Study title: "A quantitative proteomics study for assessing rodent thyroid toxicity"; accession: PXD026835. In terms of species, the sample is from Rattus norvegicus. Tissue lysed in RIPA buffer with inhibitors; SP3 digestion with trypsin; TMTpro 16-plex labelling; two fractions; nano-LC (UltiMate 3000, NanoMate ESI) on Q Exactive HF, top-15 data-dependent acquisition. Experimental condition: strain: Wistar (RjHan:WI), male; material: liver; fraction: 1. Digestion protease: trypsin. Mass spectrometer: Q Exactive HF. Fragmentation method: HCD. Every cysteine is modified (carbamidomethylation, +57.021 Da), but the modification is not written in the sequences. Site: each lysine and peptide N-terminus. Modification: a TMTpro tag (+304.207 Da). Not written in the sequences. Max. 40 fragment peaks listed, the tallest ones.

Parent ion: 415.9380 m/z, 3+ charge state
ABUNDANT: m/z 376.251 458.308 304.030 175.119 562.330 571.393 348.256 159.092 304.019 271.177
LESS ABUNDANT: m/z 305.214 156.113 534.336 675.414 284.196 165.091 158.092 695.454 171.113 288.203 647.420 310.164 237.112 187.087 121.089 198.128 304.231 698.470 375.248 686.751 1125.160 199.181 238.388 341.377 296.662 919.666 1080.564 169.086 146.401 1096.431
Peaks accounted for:
ion	m/z
y1 +R	175.119
y2 +L	288.203
y4 +GL	458.308
y5 +L	571.393
b1 +A	376.251
b2 +W	562.330
b3 +L	675.414
y1-NH3	158.092
y2-NH3	271.177
a1	348.256
a2	534.336
a3	647.420
int LG	171.113
int LLG	284.196
imm. W	159.092
intact tag	305.214
Matches:
1) AWLLGLLR [firm, 99%]
Molecular formula: C54[13C]7H101N13[15N]2O12
Theoretical neutral mass: 1244.7930 Da
Error: -0.6 ppm
Matched intensity: 67%
Bonds covered: 6 of 7
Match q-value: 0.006
Protein match: Glycine N-methyltransferase (Gnmt, P13255)
Residues: 47-54
Organism: Rattus norvegicus
Observed mass: 1244.792 Da
Order not shown by the fragments: G5-L6